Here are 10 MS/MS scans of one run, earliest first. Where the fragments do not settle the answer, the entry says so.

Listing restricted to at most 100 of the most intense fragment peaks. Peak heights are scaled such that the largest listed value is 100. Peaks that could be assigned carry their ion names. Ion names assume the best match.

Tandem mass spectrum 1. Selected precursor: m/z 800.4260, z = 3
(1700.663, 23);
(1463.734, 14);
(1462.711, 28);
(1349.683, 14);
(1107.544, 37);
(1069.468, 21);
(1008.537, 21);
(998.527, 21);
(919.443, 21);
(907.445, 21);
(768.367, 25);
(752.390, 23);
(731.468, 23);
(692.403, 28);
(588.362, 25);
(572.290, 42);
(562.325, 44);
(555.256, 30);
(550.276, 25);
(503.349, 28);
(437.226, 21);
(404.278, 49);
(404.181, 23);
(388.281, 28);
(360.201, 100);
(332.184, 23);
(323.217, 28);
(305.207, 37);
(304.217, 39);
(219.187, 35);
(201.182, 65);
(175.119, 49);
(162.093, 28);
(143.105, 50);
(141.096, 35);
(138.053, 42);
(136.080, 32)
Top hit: not identified

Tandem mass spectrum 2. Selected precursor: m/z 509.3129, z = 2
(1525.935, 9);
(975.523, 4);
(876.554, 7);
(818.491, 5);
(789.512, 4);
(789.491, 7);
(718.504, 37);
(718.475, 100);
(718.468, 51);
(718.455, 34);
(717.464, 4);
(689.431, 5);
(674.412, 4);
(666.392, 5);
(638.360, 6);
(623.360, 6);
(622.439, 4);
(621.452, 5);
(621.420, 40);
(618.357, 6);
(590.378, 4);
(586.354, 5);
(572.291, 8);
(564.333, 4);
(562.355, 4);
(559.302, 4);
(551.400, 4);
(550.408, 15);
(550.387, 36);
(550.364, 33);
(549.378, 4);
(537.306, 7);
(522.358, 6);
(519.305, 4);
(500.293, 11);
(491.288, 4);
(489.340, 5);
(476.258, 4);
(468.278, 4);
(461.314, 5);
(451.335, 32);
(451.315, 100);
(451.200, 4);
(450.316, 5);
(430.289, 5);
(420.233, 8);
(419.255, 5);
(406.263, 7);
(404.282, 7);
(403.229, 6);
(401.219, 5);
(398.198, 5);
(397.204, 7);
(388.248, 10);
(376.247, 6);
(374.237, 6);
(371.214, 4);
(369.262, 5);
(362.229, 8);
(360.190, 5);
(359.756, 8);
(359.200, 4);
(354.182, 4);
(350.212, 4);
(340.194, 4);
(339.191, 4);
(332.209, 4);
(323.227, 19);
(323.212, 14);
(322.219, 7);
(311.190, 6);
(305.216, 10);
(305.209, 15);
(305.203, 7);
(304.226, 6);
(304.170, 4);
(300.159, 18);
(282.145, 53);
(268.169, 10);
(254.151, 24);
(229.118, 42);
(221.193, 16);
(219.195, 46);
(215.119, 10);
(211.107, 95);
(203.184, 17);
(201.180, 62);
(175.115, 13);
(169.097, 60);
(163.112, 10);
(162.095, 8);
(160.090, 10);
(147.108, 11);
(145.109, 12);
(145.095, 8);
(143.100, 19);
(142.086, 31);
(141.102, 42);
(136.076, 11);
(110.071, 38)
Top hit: unidentified

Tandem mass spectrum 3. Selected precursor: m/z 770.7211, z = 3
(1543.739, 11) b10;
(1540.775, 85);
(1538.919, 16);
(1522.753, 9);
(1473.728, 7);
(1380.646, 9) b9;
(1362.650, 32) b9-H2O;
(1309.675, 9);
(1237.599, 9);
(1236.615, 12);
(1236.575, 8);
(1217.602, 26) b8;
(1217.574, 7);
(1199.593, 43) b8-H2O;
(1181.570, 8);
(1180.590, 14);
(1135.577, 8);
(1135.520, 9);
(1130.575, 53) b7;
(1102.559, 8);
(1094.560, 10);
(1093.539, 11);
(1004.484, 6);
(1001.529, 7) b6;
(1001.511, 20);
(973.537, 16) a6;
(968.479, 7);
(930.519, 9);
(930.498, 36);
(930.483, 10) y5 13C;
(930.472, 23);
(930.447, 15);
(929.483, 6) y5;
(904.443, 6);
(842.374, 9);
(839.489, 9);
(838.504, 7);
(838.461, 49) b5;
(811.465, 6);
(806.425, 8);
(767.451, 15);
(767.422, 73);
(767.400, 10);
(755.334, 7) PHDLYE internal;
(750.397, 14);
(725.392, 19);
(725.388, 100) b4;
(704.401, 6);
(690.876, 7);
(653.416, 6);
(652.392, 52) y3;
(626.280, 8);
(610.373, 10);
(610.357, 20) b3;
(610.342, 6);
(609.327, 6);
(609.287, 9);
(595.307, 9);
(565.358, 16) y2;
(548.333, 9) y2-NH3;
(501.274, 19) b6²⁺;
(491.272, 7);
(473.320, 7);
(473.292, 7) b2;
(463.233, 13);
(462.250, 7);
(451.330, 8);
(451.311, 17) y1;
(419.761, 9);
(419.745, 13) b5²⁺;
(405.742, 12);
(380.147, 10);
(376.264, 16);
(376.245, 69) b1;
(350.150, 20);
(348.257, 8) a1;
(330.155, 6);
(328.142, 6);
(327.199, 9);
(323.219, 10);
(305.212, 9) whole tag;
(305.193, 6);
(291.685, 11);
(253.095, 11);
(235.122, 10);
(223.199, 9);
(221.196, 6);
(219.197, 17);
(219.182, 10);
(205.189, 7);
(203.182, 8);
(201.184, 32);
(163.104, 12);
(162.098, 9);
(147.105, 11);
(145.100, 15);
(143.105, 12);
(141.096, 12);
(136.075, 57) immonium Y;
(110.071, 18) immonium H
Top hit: [+304.2054]-APHDLYESYYNSNK[+304.2054] as its M+1 isotope [90%]
Modifications: an iTRAQ 8-plex tag on the N-terminus and an iTRAQ 8-plex tag on K14

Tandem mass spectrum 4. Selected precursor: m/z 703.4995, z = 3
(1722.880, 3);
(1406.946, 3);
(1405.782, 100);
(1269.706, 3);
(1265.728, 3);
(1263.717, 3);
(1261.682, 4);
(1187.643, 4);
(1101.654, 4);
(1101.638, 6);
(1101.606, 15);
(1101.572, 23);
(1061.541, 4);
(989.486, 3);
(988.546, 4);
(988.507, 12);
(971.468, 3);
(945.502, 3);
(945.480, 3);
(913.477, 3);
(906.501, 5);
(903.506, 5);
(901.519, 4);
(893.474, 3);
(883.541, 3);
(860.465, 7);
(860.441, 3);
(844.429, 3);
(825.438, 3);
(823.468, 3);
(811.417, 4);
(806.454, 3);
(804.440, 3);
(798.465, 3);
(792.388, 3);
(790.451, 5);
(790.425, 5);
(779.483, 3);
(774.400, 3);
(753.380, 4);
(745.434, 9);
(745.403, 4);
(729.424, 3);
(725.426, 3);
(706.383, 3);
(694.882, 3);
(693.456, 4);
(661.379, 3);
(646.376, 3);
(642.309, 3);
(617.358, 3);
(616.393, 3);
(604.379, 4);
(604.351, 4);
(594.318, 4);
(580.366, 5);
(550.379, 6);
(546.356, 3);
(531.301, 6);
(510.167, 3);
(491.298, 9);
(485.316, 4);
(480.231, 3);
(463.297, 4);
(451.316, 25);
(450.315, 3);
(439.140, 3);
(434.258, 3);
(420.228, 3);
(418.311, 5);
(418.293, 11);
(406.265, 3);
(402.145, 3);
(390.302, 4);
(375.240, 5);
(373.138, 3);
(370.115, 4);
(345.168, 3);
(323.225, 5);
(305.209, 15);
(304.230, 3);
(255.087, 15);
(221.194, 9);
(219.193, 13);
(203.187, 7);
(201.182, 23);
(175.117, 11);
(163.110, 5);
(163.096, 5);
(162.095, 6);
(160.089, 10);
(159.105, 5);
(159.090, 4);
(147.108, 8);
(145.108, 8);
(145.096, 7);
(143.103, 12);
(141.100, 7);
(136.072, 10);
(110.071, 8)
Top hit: unassigned

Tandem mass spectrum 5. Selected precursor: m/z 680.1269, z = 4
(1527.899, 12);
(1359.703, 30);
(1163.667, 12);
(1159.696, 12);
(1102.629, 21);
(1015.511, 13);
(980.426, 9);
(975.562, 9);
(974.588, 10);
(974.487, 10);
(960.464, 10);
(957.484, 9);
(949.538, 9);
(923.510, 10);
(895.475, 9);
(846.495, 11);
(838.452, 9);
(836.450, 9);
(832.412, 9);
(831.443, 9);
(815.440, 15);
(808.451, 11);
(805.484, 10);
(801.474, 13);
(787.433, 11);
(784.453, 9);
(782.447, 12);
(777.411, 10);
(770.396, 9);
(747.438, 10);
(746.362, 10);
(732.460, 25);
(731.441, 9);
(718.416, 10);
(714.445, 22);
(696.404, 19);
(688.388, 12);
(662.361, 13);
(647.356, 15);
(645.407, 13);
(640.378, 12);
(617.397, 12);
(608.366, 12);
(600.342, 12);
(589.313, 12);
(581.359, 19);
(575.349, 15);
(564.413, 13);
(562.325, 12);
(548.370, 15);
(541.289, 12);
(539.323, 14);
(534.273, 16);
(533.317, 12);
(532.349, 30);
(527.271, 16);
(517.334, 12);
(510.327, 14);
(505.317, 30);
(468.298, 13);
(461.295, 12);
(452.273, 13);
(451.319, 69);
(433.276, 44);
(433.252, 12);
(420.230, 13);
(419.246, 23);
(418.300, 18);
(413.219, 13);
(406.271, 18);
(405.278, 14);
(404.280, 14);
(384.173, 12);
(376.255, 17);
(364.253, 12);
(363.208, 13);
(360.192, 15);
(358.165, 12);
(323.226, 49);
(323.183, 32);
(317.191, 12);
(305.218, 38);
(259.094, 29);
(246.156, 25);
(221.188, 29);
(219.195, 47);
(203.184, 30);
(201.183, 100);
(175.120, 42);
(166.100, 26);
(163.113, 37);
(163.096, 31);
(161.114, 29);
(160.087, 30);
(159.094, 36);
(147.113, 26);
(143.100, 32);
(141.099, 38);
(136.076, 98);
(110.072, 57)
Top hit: none found

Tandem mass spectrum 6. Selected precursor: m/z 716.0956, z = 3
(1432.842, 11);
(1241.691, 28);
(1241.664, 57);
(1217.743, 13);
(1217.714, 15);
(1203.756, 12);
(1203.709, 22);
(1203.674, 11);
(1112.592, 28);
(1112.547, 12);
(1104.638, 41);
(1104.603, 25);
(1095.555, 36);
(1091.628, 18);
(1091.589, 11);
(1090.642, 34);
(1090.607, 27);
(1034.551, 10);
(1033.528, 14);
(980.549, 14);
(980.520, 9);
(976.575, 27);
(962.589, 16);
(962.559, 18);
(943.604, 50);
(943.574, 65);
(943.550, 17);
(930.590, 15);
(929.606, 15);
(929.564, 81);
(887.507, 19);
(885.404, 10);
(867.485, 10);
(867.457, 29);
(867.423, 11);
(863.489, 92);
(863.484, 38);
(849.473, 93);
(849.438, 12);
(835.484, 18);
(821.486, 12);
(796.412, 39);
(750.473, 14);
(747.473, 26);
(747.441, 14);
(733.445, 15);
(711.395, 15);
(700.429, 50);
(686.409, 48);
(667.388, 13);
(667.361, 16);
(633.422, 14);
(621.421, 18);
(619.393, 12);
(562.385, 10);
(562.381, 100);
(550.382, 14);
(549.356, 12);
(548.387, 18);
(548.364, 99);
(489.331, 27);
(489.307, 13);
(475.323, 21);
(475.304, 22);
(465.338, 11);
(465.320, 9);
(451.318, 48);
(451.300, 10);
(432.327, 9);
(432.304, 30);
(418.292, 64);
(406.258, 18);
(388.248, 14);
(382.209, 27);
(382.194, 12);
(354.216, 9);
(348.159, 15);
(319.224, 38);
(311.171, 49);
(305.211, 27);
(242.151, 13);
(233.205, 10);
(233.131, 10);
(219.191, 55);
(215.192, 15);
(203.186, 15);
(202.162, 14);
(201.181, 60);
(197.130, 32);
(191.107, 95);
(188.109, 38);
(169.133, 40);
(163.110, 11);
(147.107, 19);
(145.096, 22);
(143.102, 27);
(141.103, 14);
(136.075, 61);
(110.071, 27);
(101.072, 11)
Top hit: none found

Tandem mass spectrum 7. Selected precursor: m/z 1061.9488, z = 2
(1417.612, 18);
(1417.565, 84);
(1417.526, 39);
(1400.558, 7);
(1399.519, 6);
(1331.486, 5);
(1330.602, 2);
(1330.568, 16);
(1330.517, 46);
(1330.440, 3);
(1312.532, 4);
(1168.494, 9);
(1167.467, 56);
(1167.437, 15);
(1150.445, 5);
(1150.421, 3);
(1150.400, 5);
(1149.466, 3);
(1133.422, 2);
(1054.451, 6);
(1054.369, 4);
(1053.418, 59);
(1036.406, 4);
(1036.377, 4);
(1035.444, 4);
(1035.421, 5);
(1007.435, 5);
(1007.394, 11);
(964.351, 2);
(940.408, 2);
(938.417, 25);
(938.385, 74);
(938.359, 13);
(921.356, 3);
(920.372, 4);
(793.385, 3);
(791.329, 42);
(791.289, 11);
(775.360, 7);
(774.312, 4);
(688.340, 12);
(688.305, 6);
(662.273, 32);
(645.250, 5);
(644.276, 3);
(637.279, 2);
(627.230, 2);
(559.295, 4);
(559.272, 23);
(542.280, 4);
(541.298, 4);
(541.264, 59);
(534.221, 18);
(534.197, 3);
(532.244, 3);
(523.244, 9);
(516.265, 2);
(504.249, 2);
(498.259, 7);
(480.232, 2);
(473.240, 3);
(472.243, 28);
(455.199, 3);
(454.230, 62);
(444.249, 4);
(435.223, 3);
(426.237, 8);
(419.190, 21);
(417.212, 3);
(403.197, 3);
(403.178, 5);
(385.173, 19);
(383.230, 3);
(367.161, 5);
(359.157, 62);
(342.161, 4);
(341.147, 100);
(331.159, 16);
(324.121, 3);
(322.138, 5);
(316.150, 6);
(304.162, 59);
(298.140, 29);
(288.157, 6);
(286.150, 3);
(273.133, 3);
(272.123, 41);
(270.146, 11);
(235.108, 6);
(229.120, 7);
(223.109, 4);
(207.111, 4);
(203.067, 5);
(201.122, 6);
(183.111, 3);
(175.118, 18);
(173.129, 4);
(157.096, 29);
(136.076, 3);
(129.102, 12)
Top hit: no peptide assigned

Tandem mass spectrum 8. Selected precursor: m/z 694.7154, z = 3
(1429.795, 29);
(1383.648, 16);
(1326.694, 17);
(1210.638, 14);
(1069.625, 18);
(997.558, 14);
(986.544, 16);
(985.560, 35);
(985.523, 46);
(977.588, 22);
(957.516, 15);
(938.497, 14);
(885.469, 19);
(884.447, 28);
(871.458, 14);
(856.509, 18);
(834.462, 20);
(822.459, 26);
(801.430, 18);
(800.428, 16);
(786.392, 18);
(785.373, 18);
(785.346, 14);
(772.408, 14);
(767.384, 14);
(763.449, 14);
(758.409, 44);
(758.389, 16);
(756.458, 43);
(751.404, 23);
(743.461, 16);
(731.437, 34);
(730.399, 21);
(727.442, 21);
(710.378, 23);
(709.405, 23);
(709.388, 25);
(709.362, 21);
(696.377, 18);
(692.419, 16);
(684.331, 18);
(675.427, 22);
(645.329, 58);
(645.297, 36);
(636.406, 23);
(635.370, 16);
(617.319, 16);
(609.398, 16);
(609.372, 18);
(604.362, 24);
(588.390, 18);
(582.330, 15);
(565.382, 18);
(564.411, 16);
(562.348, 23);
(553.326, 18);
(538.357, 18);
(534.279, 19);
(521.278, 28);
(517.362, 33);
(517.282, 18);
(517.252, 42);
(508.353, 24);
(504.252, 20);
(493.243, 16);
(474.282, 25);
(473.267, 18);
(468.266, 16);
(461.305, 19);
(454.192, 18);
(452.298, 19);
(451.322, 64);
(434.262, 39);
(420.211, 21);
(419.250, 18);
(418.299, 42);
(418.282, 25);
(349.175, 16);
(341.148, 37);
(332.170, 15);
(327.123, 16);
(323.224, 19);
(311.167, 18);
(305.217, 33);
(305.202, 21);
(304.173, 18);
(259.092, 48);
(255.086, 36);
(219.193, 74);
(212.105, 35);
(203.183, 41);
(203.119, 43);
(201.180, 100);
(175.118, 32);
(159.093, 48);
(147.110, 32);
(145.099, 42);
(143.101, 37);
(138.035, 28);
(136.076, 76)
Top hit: unknown

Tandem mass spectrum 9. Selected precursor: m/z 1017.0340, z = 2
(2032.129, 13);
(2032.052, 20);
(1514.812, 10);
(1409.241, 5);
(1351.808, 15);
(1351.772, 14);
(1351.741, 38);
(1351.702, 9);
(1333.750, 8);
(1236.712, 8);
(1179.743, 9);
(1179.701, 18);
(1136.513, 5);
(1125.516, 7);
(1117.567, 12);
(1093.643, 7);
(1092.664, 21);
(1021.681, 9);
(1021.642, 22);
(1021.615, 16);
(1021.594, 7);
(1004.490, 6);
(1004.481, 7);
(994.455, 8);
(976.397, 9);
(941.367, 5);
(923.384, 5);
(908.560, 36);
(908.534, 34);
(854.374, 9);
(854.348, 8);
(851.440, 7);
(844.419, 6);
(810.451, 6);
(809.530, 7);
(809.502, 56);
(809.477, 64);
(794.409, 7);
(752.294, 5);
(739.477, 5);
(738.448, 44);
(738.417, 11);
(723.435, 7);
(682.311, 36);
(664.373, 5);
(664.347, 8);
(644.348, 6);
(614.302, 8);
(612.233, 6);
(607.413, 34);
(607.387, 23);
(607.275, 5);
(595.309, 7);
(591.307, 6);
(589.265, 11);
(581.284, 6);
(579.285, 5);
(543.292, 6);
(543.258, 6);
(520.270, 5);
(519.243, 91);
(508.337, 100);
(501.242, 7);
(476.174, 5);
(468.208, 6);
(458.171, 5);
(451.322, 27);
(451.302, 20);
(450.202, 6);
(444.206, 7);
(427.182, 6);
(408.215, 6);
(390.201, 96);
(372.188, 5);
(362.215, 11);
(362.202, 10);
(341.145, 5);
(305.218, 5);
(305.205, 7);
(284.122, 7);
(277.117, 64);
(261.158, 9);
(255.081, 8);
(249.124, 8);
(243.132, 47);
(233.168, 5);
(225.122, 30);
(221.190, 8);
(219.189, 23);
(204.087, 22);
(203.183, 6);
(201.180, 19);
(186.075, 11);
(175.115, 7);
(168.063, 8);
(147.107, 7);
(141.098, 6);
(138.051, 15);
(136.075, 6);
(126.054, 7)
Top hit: unknown

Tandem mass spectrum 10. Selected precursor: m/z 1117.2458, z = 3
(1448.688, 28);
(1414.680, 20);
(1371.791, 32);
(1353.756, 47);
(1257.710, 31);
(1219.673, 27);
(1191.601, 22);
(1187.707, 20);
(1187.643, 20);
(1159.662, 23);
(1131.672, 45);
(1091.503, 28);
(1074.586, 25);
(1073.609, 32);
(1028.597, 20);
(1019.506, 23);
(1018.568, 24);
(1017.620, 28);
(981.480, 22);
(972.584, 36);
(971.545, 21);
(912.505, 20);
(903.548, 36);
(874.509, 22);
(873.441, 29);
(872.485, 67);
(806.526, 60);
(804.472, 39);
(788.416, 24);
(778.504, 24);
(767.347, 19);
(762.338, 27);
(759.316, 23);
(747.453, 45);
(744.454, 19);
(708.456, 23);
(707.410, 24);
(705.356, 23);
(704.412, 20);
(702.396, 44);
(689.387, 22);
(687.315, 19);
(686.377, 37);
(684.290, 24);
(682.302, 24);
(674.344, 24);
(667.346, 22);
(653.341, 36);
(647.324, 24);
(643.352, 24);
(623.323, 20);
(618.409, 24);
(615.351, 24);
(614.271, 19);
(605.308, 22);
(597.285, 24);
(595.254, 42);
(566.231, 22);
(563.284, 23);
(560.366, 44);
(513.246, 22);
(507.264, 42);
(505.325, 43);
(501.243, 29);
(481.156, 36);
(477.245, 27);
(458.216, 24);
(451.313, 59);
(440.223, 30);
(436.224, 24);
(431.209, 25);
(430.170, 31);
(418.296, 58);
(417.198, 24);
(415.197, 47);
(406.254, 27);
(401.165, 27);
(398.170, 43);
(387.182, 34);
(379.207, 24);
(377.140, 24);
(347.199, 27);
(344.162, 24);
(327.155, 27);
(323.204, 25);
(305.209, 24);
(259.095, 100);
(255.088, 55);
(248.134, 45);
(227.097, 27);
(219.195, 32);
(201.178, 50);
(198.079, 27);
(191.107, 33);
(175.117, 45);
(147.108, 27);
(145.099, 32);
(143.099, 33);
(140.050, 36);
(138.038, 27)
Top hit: unknown

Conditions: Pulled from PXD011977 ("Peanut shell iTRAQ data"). The sample originates from Arachis hypogaea. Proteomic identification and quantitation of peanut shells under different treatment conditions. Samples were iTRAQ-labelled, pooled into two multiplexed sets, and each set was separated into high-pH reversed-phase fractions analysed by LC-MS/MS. Recorded for this sample: run type: fraction series; material: shell; extract: high-pH reversed-phase peptide fraction; itraq channels: mixed treatment conditions. enzyme=trypsin. Source instrument: TripleTOF 5600.